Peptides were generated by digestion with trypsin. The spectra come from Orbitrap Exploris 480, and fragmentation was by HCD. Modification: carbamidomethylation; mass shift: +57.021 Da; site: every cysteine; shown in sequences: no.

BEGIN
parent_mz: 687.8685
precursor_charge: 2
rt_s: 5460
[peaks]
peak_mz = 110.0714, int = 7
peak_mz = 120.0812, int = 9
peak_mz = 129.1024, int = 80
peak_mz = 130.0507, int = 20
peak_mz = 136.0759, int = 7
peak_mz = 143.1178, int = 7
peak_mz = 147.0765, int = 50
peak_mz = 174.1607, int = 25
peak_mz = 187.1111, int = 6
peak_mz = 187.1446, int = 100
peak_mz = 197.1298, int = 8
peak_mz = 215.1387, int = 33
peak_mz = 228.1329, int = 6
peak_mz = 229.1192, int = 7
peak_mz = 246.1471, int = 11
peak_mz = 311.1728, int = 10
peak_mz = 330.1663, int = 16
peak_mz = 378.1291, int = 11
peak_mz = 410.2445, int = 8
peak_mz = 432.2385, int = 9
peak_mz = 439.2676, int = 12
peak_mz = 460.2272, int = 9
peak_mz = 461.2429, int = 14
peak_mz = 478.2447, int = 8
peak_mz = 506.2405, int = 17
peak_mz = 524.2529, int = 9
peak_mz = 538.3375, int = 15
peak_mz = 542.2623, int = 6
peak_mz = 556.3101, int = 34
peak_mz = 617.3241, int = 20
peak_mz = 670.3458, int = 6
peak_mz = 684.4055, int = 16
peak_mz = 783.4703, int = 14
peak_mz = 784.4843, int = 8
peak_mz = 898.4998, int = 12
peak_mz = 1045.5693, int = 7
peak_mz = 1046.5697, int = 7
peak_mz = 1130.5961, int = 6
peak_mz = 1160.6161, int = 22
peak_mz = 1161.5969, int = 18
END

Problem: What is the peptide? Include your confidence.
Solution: TLDFDVKPGGVVQ
P(correct): 99%

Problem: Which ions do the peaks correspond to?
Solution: 120.0812: imm(F), 130.0507: y1-17, 147.0765: y1, 187.1446: a2, 197.1298: b2-18, 215.1387: b2, 228.1329: y2-18, 229.1192: y2-17, 246.1471: y2, 311.1728: internal-PGGV, 330.1663: b3, 378.1291: internal-DFD, 478.2447: b9-18(2+), 556.3101: y6, 684.4055: y7, 783.4703: y8, 898.4998: y9, 1045.5693: y10, 1046.5697: y10 isotope

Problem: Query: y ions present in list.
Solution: y1, y2, y6, y7, y8, y9 and y10.

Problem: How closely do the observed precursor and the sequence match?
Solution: The error is +2.4 ppm, given a calculated m/z of 687.8668.